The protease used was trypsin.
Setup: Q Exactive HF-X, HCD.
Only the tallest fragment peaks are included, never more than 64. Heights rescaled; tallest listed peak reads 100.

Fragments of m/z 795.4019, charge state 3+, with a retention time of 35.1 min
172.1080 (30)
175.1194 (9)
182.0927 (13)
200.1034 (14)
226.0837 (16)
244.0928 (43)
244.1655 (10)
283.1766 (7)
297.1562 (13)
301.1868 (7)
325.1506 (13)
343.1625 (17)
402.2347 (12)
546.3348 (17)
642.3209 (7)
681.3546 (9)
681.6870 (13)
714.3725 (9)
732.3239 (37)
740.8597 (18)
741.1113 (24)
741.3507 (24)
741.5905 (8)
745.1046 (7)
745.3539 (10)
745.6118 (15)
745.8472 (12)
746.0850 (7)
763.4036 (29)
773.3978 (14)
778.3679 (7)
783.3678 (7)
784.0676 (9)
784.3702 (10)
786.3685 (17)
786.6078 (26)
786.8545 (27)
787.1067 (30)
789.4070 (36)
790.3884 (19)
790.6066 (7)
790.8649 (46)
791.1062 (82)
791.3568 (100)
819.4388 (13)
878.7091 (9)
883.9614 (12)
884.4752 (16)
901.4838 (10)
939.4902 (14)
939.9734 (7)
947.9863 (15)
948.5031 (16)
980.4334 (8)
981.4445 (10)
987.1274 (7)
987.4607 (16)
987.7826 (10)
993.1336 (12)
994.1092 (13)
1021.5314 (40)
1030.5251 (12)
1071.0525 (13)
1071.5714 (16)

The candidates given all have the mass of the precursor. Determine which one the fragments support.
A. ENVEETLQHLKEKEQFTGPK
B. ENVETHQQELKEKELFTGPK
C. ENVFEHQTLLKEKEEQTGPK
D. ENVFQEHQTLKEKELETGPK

ENVFQEHQTLKEKELETGPK, option D.

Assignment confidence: probable
Marked peaks: b2-H2O 226.0837, b2 244.0928, y2 244.1655, y3-H2O 283.1766, y3 301.1868, b3-H2O 325.1506, b3 343.1625, y4 402.2347, y17^3+ 681.3546, y17^3+ isotope 681.6870, y18^3+ 714.3725, y7 773.3978, parent-H2O^3+ 789.4070, y14^2+ 819.4388, y15^2+ 883.9614, y8-NH3 884.4752, y8 901.4838, y16-NH3^2+ 939.4902, y16^2+ 947.9863, y17^2+ 1021.5314, y9 1030.5251, y18^2+ 1071.0525